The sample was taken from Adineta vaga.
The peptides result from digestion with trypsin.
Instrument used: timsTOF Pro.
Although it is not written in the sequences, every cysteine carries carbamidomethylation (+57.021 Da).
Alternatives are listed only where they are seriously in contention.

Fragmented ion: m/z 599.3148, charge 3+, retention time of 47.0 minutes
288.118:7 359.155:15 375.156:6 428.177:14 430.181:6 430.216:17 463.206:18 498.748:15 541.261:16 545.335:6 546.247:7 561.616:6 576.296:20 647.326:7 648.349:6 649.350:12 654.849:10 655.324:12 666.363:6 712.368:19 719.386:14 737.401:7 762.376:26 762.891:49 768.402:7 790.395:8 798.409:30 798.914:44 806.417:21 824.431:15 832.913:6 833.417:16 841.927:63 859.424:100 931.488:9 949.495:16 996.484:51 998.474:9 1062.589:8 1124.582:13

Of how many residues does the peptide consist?
15 residues in total.

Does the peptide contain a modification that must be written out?
No modification to report.

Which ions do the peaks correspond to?
y3 +CQR at 463.206, y4 +I at 576.296, y5 +W at 762.376, y6 +P at 859.424, y6²⁺ at 430.216, y7 +H at 996.484, y7²⁺ at 498.748, y8 +K at 1124.582, y10²⁺ +AL at 654.849, y11²⁺ +D at 712.368, y12²⁺ +T at 762.891, y13²⁺ +A at 798.409, y14²⁺ +S at 841.927, y14³⁺ at 561.616, y14-H2O²⁺ at 832.913, y14-NH3²⁺ at 833.417, b6-H2O at 541.261, ATD internal at 288.118, ATDA internal at 359.155, y13²⁺ M+1 at 798.914

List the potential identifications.
ISATDALKHPWICQR (99%)